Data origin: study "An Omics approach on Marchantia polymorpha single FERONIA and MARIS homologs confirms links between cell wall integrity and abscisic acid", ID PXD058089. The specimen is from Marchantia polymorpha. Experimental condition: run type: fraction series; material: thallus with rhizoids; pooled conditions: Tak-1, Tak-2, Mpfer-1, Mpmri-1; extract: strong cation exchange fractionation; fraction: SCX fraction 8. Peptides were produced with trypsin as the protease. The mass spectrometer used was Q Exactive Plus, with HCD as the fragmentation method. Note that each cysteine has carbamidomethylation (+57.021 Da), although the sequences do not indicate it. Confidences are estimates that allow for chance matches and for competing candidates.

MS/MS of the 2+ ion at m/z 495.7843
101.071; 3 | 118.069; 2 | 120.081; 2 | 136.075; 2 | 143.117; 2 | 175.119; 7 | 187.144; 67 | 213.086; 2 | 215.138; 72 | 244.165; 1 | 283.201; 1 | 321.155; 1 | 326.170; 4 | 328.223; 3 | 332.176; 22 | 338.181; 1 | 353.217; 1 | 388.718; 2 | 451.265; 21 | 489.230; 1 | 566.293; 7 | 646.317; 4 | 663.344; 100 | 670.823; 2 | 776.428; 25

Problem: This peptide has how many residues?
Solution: The peptide has 8 residues.

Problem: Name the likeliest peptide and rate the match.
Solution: TLIPDLYR
Probability: 99%

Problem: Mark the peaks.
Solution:
y5	663.344
b2	215.138
a2	187.144
y6	776.428
y5++	332.176
y3	451.265
y1	175.119
y4	566.293
int(IPD)	326.170
y5-NH3	646.317
b3	328.223
y6++	388.718
int(PD)	213.086
imm(Y)	136.075
y2	338.181
y2-NH3	321.155
int(PDLY)	489.230

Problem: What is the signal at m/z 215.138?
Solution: The peak at m/z 215.138 is the ion b2, which here means the first 2 residues (TL), charge 1+.

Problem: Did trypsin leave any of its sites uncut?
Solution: Missed cleavages: none.